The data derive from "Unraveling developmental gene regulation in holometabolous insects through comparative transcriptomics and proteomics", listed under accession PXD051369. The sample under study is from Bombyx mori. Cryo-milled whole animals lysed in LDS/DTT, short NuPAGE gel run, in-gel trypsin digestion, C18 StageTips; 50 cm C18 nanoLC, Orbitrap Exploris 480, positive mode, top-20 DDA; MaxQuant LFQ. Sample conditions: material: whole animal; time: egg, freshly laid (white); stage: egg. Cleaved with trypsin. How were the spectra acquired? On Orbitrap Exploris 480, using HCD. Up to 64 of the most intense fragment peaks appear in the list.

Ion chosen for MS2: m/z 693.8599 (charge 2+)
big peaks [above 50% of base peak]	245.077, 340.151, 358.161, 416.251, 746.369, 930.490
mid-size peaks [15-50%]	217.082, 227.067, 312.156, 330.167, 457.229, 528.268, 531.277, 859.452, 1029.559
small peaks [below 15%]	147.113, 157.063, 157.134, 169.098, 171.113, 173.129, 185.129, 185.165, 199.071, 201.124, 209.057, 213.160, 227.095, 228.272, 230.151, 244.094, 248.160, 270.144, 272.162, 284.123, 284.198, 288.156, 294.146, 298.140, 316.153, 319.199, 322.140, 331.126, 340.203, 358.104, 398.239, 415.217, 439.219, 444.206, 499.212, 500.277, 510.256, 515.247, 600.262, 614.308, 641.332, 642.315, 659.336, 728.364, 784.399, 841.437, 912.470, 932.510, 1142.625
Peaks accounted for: 147.113 is y1, 157.134 is internal-AI-CO, 169.098 is internal-PA, 171.113 is internal-VA, 173.129 is internal-SL-CO, 185.129 is internal-AI, 185.165 is internal-LV-CO, 201.124 is internal-SL, 213.160 is internal-LV, 217.082 is a2, 227.067 is b2-H2O, 230.151 is y2-H2O, 244.094 is internal-QD, 245.077 is b2, 248.160 is y2, 270.144 is internal-PAT, 272.162 is internal-AIS, 284.123 is internal-DPA, 284.198 is internal-LVA, 319.199 is y3, 331.126 is internal-SQD, 340.151 is b3-H2O, 358.161 is b3, 398.239 is y4-H2O, 416.251 is y4, 439.219 is b4-H2O, 444.206 is internal-ISQD, 457.229 is b4, 510.256 is b5-H2O, 528.268 is b5, 531.277 is y5, 641.332 is y6-H2O, 642.315 is y6-NH3, 659.336 is y6, 728.364 is y7-H2O, 746.369 is y7, 841.437 is y8-H2O, 859.452 is y8, 930.490 is y9, 1029.559 is y10
ID: [+42.0106]-DSLVAISQDPATK
Estimated confidence: 0.80
Observed mass: 1385.705 Da